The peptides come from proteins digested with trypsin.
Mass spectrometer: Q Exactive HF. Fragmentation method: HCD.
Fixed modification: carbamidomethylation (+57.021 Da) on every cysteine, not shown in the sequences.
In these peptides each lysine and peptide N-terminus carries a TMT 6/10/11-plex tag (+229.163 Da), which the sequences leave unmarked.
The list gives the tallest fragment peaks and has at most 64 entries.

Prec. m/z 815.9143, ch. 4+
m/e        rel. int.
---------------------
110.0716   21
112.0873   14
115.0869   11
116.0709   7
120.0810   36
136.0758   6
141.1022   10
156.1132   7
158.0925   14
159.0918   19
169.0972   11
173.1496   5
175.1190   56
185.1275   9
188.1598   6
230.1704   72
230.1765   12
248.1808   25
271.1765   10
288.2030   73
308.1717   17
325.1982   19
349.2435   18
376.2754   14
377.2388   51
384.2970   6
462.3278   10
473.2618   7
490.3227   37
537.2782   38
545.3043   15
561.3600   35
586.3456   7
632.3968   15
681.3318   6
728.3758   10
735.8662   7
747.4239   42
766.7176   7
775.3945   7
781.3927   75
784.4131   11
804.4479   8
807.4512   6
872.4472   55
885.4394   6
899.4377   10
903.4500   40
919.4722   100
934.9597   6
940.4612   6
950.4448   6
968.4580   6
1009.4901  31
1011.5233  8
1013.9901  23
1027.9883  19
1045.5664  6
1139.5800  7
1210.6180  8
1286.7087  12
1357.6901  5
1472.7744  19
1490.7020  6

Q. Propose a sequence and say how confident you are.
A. FLAADGDPARPDGSWTFAQRPTEQELR
Confidence: 99%

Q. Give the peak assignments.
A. [(112.0873, "immonium R-17"), (120.0810, "immonium F"), (141.1022, "PA-28 internal"), (158.0925, "y1-17"), (159.0918, "immonium W"), (169.0972, "PA internal"), (175.1190, "y1"), (185.1275, "LA internal"), (230.1704, "whole tag"), (271.1765, "y2-17"), (288.2030, "y2"), (325.1982, "PAR internal"), (349.2435, "a1"), (377.2388, "b1"), (462.3278, "a2"), (490.3227, "b2"), (537.2782, "PARPD internal"), (545.3043, "y4"), (561.3600, "b3"), (632.3968, "b4"), (728.3758, "b12^2"), (747.4239, "b5"), (775.3945, "y6"), (781.3927, "y20^3"), (804.4479, "b6"), (872.4472, "y7"), (903.4500, "y15^2"), (919.4722, "b7"), (934.9597, "b16-18^2"), (1009.4901, "y17^2"), (1011.5233, "y8-17"), (1139.5800, "y9-17"), (1210.6180, "y10-17"), (1357.6901, "y11-17")]